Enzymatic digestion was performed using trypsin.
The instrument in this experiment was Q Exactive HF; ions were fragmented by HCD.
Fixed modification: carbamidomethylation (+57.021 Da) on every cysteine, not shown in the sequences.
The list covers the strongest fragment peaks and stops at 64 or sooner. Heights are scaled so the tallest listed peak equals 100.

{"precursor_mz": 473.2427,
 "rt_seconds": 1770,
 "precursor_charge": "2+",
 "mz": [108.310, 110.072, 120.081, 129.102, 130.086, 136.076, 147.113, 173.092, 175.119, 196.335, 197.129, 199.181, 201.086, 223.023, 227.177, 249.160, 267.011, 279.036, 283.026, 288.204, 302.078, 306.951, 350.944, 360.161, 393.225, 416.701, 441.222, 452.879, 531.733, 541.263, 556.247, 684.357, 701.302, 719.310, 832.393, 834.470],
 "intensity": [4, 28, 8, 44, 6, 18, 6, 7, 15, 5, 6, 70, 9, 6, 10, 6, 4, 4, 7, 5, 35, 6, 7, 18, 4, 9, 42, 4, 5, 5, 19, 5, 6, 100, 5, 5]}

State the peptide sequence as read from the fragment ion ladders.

The neutral mass of the precursor (m/z 473.2427, 2+) is 944.471 Da.

y series read C-terminus first; origin at water plus a proton (19.018):
y1 175.119: +156.101 = R
y3 441.222: +266.103 = a gap that fits E + H (order open)
y4 556.247: +115.025 = D
y5 719.310: +163.063 = Y
y6 832.393: +113.083 = L/I
Step from the last y ion to MH+: 113.09 = L/I

Combined: LLYD(266.103 Da)R. These steps give only the mass of each gap. Mass does not tell L from I, so L stands for either.

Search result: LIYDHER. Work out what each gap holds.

266.103 = HE (calculated 266.102)
Total: 944.472 Da calculated, 944.471 Da from the precursor.

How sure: 99%
Peak labels: 110.072 Imm-H | 136.076 Imm-Y | 175.119 y1 | 199.181 a2 | 227.177 b2 | 360.161 y5++ | 416.701 y6++ | 441.222 y3 | 556.247 y4 | 701.302 y5-H2O | 719.310 y5 | 832.393 y6